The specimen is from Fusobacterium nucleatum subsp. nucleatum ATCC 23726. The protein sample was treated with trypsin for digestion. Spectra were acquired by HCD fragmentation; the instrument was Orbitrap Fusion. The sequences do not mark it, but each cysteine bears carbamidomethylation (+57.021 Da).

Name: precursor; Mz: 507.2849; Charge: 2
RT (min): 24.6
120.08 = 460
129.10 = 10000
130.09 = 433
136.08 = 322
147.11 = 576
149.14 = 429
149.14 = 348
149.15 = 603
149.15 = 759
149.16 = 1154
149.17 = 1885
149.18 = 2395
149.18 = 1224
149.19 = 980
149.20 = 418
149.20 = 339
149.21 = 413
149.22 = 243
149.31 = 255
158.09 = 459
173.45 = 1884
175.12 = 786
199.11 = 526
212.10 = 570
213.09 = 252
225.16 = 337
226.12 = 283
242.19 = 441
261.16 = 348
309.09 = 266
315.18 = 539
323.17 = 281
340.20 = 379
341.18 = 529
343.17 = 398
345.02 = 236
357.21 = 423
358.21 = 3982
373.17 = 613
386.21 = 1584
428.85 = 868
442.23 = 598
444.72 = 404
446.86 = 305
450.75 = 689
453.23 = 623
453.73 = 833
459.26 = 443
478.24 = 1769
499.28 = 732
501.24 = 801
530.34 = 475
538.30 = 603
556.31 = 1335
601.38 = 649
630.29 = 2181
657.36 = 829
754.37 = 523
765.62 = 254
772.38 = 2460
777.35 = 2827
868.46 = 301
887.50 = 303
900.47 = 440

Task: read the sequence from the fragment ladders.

With a charge of 2+, the precursor at m/z 507.2849 amounts to 1012.555 Da as a neutral molecule.

Beginning at water plus a proton (19.018), read the y ions from the C-terminus:
y1 147.11: +128.09 = K
y2 261.16: +114.05 = N
y3 358.21: +97.05 = P
y4 459.26: +101.05 = T
y5 556.31: +97.05 = P
y6 657.36: +101.05 = T
y7 772.38: +115.02 = D
y8 900.47: +128.09 = K
How far from the last y ion to MH+? 113.09 = L/I

b fragments, read from the N-terminus, starting with one proton (1.007):
b2 242.19: +241.18 = maybe K + L/I; order not shown
b3 357.21: +115.02 = D

The assignment is LKDTPTPNK, and calculation gives its mass as 1012.555 Da. Caveat: nothing in these steps tells L from I.

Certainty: 99%
Peak assignments: 129.10 is y1-18; 358.21 is y3; 772.38 is y7; 556.31 is y5; 657.36 is y6; 450.75 is y8^2; 442.23 is y4-17; 147.11 is y1; 341.18 is y3-17; 754.37 is y7-18; 459.26 is y4; 242.19 is b2; 900.47 is y8; 130.09 is y1-17; 357.21 is b3; 340.20 is y3-18; 261.16 is y2; 225.16 is b2-17